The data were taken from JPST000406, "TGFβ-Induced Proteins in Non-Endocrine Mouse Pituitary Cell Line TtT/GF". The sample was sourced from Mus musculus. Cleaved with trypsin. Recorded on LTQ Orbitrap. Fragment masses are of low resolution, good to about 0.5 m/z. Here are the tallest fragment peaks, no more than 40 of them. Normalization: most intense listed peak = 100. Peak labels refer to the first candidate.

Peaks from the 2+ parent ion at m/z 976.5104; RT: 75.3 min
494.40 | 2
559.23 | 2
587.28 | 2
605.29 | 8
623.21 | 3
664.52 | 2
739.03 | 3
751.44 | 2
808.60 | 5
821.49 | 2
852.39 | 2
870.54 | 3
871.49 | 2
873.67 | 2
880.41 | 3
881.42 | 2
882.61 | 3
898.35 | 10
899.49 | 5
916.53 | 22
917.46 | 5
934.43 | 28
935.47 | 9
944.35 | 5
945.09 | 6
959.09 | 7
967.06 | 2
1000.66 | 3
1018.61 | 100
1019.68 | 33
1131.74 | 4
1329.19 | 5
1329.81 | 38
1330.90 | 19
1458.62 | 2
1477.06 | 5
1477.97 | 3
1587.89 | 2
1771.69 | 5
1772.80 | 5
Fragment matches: {"494.40": "y4+", "605.29": "b6-H2O+", "623.21": "b6+", "664.52": "y6+", "739.03": "y14++", "751.44": "y7+", "808.60": "y8+", "873.67": "y17-H2O++", "882.61": "y17++", "916.53": "b9-H2O+", "917.46": "b9-H2O+ iso1", "934.43": "b9+", "935.47": "b9+ iso1", "1000.66": "y10-H2O+", "1018.61": "y10+", "1019.68": "y10+ iso1", "1131.74": "y11+", "1329.81": "y13+", "1330.90": "y13+ iso1", "1458.62": "b15+"}
Top hit: TSSAEM(ox)PTIPLGSAVEAIR(+6) (99%)
Mods: oxidation on M6 and a heavy SILAC label on R19
Elemental formula: C76[13C]6H140N22O30S
Precursor mass error: +1.8 ppm
Backbone bonds with an ion: 9 of 18
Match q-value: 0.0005
Protein match: MICOS complex subunit Mic60 (Immt, Q8CAQ8)
Protein's organism: Mus musculus